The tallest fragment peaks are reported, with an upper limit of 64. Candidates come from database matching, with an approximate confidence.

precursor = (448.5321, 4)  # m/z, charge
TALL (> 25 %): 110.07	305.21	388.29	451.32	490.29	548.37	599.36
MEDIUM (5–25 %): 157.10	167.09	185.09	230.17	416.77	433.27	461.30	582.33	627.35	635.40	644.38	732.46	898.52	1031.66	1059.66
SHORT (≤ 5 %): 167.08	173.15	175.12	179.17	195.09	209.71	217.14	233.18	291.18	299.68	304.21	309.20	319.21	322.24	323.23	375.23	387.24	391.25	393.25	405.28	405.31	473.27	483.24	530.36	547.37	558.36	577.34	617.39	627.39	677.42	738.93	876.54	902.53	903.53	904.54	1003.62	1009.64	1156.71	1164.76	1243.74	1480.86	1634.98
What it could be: {"(tmtpro)-QGHK(tmtpro)PSPK(tmtpro)": "confident"}
Matched intensity: 77%
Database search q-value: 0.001
Protein: Sorbin and SH3 domain-containing protein 2 isoform X1 (SORBS2, A0A9F5MUI1)
Protein's organism: Python bivittatus
Observed mass: 1790.099 Da
Termini: one end was not made by the enzyme
Residues whose order the peaks leave open: none
Peak annotations: {"110.07": "immonium H", "157.10": "internal PS-CO", "167.08": "internal PS-H2O", "167.09": "internal GH-CO", "185.09": "internal PS", "195.09": "internal GH", "305.21": "cleaved tag", "309.20": "y3-H2O++", "405.28": "a1", "433.27": "b1", "451.32": "y1", "473.27": "b2-NH3", "490.29": "b2", "530.36": "y2-H2O", "548.37": "y2", "599.36": "a3", "617.39": "y3-H2O", "627.35": "b3", "627.39": "internal GHK(tmtpro)", "635.40": "y3", "732.46": "y4", "1031.66": "a4", "1059.66": "b4", "1156.71": "b5", "1164.76": "y5", "1243.74": "b6"}

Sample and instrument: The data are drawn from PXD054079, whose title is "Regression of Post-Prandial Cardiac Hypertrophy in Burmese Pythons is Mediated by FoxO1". Species of origin: Python bivittatus. Protein digestion was performed with trypsin. Tandem mass spectra were obtained on Q Exactive HF-X. Multiply charged fragments may be listed at their singly charged m/z, since the data were charge-deconvoluted.